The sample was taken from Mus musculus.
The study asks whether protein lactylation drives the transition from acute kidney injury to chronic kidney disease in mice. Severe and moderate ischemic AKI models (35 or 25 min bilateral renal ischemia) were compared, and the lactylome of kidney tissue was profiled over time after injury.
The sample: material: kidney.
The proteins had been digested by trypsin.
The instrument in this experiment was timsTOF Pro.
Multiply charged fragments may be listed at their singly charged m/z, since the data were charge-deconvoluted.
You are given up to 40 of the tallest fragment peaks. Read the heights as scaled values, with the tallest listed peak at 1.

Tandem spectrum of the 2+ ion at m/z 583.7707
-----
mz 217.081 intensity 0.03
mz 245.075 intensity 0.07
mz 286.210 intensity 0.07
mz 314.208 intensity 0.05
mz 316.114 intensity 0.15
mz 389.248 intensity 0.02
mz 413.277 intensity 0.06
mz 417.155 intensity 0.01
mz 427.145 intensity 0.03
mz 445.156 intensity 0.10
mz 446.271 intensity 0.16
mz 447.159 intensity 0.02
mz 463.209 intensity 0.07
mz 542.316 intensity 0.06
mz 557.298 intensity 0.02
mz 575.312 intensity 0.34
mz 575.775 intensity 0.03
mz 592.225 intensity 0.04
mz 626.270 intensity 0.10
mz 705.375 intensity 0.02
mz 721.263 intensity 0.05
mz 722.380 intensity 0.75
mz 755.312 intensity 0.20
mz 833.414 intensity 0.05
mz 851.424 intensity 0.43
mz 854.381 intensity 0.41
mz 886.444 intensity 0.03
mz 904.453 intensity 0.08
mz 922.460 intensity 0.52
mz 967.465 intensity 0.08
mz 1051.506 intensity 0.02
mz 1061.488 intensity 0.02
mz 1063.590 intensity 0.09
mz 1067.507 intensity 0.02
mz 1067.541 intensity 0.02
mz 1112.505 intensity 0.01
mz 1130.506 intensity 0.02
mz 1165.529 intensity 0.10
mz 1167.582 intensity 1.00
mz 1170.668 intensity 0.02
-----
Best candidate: DEAEFEGK(hib)R
Probability: 90%
Alternatives: none found
Modified residues: hydroxyisobutyrylation on K8
Monoisotopic mass: 1165.5251 Da
Share of listed intensity explained: 53%
Backbone bonds with an ion: 7 of 8
Protein: Queuosine 5'-phosphate N-glycosylase/hydrolase (QNG1, G3X8U3)
Residues: 192-200
Observed mass: 1165.527 Da
Order not shown by the fragments: K8-R9
Annotation:
* 217.081 = a2
* 245.075 = b2
* 316.114 = b3
* 389.248 = y2
* 427.145 = b4-H2O
* 445.156 = b4
* 446.271 = y3
* 557.298 = y4-H2O
* 575.312 = y4
* 592.225 = b5
* 721.263 = b6
* 722.380 = y5
* 833.414 = y6-H2O
* 851.424 = y6
* 904.453 = y7-H2O
* 922.460 = y7
* 1051.506 = y8